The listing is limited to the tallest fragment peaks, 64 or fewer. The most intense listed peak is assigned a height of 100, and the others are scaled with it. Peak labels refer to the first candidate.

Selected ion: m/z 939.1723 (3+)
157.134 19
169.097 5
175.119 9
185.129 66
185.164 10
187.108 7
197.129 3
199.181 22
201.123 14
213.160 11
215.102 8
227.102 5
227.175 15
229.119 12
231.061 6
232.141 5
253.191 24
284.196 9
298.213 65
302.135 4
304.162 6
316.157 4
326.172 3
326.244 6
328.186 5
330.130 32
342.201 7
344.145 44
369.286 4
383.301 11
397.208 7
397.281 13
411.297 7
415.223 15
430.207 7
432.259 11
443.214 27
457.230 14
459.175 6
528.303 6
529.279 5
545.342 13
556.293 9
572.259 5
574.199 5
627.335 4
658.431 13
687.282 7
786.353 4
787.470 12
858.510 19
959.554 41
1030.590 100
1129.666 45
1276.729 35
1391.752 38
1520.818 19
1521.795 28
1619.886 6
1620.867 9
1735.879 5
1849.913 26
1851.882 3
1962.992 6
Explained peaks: 175.119 = y1, 304.162 = y2, 432.259 = y3, 545.342 = y4, 658.431 = y5, 787.470 = y6, 858.510 = y7, 959.554 = y8, 1030.590 = y9, 1129.666 = y10, 1276.729 = y11, 1391.752 = y12, 1520.818 = y13, 1619.886 = y14, 1849.913 = y16, 1962.992 = y17, 185.129 = b2, 298.213 = b3, 411.297 = b4, 1521.795 = b14-H2O, 157.134 = a2, 383.301 = a4, 185.164 = int. IV-CO, 187.108 = int. VD-CO, 199.181 = int. II-CO, 201.123 = int. DI-CO, 213.160 = int. IV, 215.102 = int. VD, 227.175 = int. II, 229.119 = int. DI, 231.061 = int. DD, 302.135 = int. TAE, 326.244 = int. IIV, 328.186 = int. IVD, 330.130 = int. VDD, 342.201 = int. DII, 344.145 = int. DDI, 397.281 = int. AIIV, 415.223 = int. TAEI, 443.214 = int. IVDD, 457.230 = int. DDII, 459.175 = int. DDVE
Peptide call: IAIIVDDIIDDVEDFVATAEILKER
Reliability: 99%
Elemental formula: C126H207N29O43; Theoretical neutral mass: 2814.4903 Da; Error: +1.7 ppm; Share of listed intensity explained: 86%; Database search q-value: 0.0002; Measured neutral mass: 2814.495 Da; Stretches of unproven order: I1-A2, V5-I8

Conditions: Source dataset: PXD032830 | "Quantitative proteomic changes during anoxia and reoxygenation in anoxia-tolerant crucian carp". The study asks how the proteome of the anoxia-tolerant crucian carp responds to anoxia and reoxygenation. Brain, heart and liver from fish kept in normoxia, five days of anoxia, or five days of anoxia plus one day of reoxygenation (six fish per group) were analysed by label-free proteomics. Recorded for this sample: organism: Carassius carassius. The sample was digested using trypsin. Spectra were acquired on Q Exactive.